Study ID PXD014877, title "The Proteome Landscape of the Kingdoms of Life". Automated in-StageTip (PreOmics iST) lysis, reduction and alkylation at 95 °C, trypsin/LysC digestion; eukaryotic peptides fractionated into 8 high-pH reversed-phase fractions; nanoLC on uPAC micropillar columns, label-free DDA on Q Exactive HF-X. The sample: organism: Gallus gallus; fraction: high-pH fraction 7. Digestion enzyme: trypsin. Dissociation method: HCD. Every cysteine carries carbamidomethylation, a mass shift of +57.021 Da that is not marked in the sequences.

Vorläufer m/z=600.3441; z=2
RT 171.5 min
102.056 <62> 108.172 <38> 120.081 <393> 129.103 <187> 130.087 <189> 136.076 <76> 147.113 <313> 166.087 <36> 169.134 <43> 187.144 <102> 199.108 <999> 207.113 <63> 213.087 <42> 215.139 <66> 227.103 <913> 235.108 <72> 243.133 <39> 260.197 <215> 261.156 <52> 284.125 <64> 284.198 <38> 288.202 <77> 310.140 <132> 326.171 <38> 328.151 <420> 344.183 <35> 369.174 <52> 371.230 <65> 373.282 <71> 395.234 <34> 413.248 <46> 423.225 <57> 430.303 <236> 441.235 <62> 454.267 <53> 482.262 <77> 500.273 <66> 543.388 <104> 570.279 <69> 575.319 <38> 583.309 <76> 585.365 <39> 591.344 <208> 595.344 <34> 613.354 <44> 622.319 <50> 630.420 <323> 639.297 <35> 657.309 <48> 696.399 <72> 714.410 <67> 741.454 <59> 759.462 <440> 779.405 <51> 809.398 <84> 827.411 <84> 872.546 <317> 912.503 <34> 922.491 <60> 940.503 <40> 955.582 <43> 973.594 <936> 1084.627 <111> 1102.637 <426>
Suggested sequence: PETLESLGLIK
Conf.: 90%
Modified residues: none
Molecular formula: C54H94N12O18
Theoretical neutral mass: 1198.6809 Da
Precursor mass error: -6.0 ppm
Bonds covered: 10 of 10
Cleavage: one end was not made by the enzyme
Stretches of unproven order: none
Fragment matches: 102.056 is imm. E | 129.103 is y1-H2O | 130.087 is y1-NH3 | 147.113 is y1 | 187.144 is internal TL-CO | 199.108 is a2 | 215.139 is internal TL | 227.103 is b2 | 243.133 is internal LE | 260.197 is y2 | 284.198 is internal LGL | 310.140 is b3-H2O | 326.171 is internal ETL-H2O | 328.151 is b3 | 344.183 is internal ETL | 371.230 is y7-H2O^2 | 373.282 is y3 | 423.225 is b4-H2O | 430.303 is y4 | 441.235 is b4 | 543.388 is y5 | 570.279 is b5 | 591.344 is prec-H2O^2 | 630.420 is y6 | 639.297 is b6-H2O | 657.309 is b6 | 741.454 is y7-H2O | 759.462 is y7 | 809.398 is b8-H2O | 827.411 is b8 | 872.546 is y8 | 912.503 is a9 | 922.491 is b9-H2O | 940.503 is b9 | 955.582 is y9-H2O | 973.594 is y9 | 1084.627 is y10-H2O | 1102.637 is y10